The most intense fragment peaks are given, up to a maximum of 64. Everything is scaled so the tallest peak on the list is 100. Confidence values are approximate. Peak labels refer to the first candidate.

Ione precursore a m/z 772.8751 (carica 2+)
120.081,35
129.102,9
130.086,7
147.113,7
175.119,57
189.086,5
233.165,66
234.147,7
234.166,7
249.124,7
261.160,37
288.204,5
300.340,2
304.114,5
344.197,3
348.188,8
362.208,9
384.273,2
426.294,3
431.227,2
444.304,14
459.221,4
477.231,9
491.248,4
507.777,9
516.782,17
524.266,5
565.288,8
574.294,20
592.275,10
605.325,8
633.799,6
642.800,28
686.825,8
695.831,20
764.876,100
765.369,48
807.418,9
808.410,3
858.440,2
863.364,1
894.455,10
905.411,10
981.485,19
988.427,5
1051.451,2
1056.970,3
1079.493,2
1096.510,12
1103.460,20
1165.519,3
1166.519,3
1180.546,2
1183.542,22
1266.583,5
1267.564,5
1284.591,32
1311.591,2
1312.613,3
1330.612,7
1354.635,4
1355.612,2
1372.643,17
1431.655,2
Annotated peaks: 147.113: y1+ +K, 234.147: y2+ +S, 348.188: y3+ +N, 477.231: y4+ +E, 605.325: y5+ +K, 807.418: y7+ +TT, 894.455: y8+ +S, 981.485: y9+ +S, 491.248: y9++, 1096.510: y10+ +D, 1183.542: y11+ +S, 592.275: y11++, 1284.591: y12+ +T, 642.800: y12++, 1431.655: y13+ +F, 261.160: b2+ +LF, 362.208: b3+ +T, 129.102: y1-H2O+, 130.086: y1-NH3+, 459.221: y4-H2O+, 1079.493: y10-NH3+, 1166.519: y11-NH3+, 1266.583: y12-H2O+, 1267.564: y12-NH3+, 633.799: y12-H2O++, 344.197: b3-H2O+, 431.227: b4-H2O+, 1180.546: b11-NH3+, 233.165: a2+, 189.086: int TS, 249.124: int FT, 304.114: int TSD, 120.081: immonium F
Assignment: LFTSDSSTTKENSK (99%)
Formula: C64H105N17O27
Theoretical neutral mass: 1543.7366 Da
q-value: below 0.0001
Organism: Mus musculus
Neutral mass: 1543.736 Da
Residues whose order the peaks leave open: none

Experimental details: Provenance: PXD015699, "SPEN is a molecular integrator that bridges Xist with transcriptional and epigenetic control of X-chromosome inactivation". organism=Mus musculus. Sample conditions: material: nuclear extract; extract: GFP-trap immunoprecipitate. For digestion, trypsin was used. Measured on Q Exactive HF-X (HCD).